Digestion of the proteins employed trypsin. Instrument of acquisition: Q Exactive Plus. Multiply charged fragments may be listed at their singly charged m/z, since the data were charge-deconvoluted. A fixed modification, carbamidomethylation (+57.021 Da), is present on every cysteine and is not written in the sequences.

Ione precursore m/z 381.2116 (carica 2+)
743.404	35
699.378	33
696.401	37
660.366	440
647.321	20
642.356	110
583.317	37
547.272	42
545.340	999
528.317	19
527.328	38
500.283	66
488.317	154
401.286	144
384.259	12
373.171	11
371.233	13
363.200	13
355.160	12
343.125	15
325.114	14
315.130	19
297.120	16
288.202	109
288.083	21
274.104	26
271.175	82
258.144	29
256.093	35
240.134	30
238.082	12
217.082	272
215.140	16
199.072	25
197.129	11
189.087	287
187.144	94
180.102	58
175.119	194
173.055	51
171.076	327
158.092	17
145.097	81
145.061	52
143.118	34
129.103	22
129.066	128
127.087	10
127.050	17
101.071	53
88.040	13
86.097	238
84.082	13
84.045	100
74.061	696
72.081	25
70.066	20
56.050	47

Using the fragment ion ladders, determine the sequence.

Precursor neutral mass is 760.409 Da (m/z 381.2116, charge state 2+).

y series, C-terminal end first, starting from the mass of water plus a proton (19.018):
y1 175.119: +156.101 = R
y2 288.202: +113.083 = L/I
y3 401.286: +113.084 = L/I
y4 488.317: +87.031 = S
y5 545.340: +57.023 = G
y6 660.366: +115.026 = D
Subtract the last y ion from the whole peptide (MH+): 101.05 = T

b series, N-terminal residue first, counted from a proton (1.007):
b2 217.082: +216.075 = possibly D + T, or E + S (order not shown)
b3 274.104: +57.022 = G

TDGSIIR, calculated mass 760.408 Da, is the peptide that was matched. The masses do not tell L from I, so that choice is not read from the ladders.

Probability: 0.99
Explained peaks:
ion	m/z
y_1	175.119
y_2	288.202
y_3	401.286
y_4	488.317
y_5	545.340
y_6	660.366
b_2	217.082
b_3	274.104
y_1-NH3	158.092
y_2-NH3	271.175
y_3-NH3	384.259
y_5-H2O	527.328
y_5-NH3	528.317
y_6-H2O	642.356
b_2-H2O	199.072
b_3-H2O	256.093
b_4-H2O	343.125
a_1	74.061
a_2	189.087
int(GS-H2O)	127.050
int(GS)	145.061
int(DG)	173.055
int(GSI-H2O)	240.134
int(GSI)	258.144
int(DGSI)	373.171
immonium L/I	86.097
immonium D	88.040